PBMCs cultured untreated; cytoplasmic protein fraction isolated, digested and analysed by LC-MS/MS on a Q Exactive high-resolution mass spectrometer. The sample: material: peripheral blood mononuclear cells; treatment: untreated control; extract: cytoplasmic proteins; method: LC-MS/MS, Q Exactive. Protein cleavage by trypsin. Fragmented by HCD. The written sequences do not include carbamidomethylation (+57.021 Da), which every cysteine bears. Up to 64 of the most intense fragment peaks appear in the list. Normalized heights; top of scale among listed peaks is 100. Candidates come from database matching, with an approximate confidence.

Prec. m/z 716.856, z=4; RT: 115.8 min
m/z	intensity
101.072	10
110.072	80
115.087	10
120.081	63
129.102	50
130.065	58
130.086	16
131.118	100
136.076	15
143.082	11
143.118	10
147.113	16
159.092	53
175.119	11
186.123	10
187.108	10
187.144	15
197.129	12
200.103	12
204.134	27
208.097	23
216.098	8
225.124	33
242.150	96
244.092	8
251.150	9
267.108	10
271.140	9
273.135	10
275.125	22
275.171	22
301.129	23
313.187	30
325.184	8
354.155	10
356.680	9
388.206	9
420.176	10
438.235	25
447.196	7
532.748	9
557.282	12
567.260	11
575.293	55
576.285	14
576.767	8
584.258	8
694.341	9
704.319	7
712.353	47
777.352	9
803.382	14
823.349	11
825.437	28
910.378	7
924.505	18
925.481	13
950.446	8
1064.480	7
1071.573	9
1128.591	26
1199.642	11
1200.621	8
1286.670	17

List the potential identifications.
  LQAAVGTHEHFNSWSAGFVIHHYAGK | confident

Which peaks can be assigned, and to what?
101.072 [imm. Q]; 110.072 [imm. H]; 115.087 [internal-AA-CO]; 120.081 [imm. F]; 129.102 [y1-H2O]; 130.086 [y1-NH3]; 136.076 [imm. Y]; 143.082 [internal-AA]; 147.113 [y1]; 159.092 [imm. W]; 186.123 [y2-H2O]; 187.108 [y2-NH3]; 200.103 [internal-QA]; 204.134 [y2]; 216.098 [internal-SAG]; 225.124 [b2-NH3]; 242.150 [b2]; 251.150 [internal-IH]; 267.108 [internal-HE]; 271.140 [internal-QAA]; 273.135 [internal-HY-CO]; 275.125 [internal-HH]; 275.171 [y3]; 301.129 [internal-HY]; 313.187 [b3]; 356.680 [y6 2+]; 438.235 [y4]; 575.293 [y5]; 712.353 [y6]; 825.437 [y7]; 924.505 [y8]; 1071.573 [y9]; 1128.591 [y10]; 1199.642 [y11]; 1286.670 [y12]

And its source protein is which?
Unconventional myosin-If (MYO1F, O00160), residues 483 to 508.